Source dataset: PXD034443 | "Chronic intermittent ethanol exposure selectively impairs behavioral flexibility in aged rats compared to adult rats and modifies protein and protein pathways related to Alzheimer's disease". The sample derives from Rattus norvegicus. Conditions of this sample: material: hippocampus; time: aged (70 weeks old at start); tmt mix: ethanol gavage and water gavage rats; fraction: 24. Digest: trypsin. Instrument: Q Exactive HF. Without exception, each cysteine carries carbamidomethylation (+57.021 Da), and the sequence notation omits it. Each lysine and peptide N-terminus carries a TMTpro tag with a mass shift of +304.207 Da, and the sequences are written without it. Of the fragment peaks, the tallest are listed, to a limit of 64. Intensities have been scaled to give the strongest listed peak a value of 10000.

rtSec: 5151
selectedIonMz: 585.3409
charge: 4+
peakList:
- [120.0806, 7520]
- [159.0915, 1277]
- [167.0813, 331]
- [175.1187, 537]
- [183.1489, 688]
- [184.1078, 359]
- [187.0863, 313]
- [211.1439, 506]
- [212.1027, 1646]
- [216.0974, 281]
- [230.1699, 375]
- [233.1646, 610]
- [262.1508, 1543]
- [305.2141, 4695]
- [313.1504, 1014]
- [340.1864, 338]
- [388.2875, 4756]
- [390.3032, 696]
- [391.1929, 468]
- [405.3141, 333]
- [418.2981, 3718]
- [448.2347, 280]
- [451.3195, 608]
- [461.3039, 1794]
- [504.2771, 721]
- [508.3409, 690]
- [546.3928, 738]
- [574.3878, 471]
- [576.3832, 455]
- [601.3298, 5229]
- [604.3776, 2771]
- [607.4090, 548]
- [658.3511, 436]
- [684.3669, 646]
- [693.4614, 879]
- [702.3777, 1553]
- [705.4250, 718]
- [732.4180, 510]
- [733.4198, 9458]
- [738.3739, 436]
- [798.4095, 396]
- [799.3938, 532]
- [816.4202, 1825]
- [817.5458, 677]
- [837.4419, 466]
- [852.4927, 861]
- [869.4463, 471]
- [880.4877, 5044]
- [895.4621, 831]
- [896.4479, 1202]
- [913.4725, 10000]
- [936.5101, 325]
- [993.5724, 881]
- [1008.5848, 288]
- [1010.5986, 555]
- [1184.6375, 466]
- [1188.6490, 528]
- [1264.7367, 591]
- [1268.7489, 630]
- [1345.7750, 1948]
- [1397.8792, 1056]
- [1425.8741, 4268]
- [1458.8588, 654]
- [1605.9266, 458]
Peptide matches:
1) LWEFLKPNTPLESR (prob. 99%)
Molecular formula: C97[13C]14H174N22[15N]4O28; Cleavages seen: 13 of 13; Protein match: ELMO domain containing 1 (Elmod1, A0A8I6GJG9); Position in protein: 187-200; Precursor neutral mass: 2337.334 Da; Order taken from the database: none
Peak identities: y1 at 175.1187 | y2 at 262.1508 | y3 at 391.1929 | y4 at 504.2771 | y5 at 601.3298 | y6 at 702.3777 | y7 at 816.4202 | y8 at 913.4725 | y9 at 1345.7750 | y10 at 1458.8588 | y11 at 1605.9266 | b1 at 418.2981 | b2 at 604.3776 | b3 at 733.4198 | b4 at 880.4877 | b5 at 993.5724 | b6 at 1425.8741 | y6-H2O at 684.3669 | y7-H2O at 798.4095 | y7-NH3 at 799.3938 | y8-H2O at 895.4621 | y8-NH3 at 896.4479 | y8-H2O^2 at 448.2347 | a1 at 390.3032 | a2 at 576.3832 | a3 at 705.4250 | a4 at 852.4927 | a6 at 1397.8792 | PL-CO internal at 183.1489 | PN-CO internal at 184.1078 | PL internal at 211.1439 | PN internal at 212.1027 | NT internal at 216.0974 | PNT internal at 313.1504 | PLE internal at 340.1864 | LK internal at 546.3928 | FLK internal at 693.4614 | F immonium at 120.0806 | W immonium at 159.0915 | whole tag at 305.2141